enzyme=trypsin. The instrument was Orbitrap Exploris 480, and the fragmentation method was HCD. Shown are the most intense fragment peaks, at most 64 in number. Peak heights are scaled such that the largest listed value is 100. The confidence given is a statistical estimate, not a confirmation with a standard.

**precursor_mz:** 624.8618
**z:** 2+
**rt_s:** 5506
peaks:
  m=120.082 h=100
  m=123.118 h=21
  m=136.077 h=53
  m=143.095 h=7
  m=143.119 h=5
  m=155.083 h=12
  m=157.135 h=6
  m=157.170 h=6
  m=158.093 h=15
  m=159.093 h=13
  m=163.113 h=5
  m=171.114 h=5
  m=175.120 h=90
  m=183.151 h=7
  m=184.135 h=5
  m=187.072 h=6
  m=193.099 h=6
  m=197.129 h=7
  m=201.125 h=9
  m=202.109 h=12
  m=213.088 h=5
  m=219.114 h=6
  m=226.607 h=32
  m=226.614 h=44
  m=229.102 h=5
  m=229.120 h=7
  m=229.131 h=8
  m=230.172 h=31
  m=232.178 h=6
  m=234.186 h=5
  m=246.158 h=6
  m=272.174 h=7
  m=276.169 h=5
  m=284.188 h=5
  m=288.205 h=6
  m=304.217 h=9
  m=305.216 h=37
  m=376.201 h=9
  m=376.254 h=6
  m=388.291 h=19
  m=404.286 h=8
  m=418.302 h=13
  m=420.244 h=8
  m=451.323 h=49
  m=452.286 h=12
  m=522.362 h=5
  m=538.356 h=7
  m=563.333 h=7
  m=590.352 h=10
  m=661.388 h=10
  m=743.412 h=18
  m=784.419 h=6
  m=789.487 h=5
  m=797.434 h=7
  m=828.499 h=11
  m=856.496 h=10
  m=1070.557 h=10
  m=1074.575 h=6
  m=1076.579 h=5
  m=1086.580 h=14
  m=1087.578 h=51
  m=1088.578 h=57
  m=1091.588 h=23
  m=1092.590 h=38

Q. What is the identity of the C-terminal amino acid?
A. R = arginine.

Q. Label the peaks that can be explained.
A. immonium F = 120.082, y_1-17 = 158.093, y_1 = 175.120, y_2-17 = 229.131, y_2 = 246.158, tag ion = 305.216, y_3-17 = 376.201, b_1 = 452.286, y_5 = 563.333, b_4 = 743.412, y_7 = 797.434, a_5 = 828.499, b_5 = 856.496

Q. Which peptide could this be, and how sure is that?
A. {"(+304.21)-FFSGIFAR": "99%"}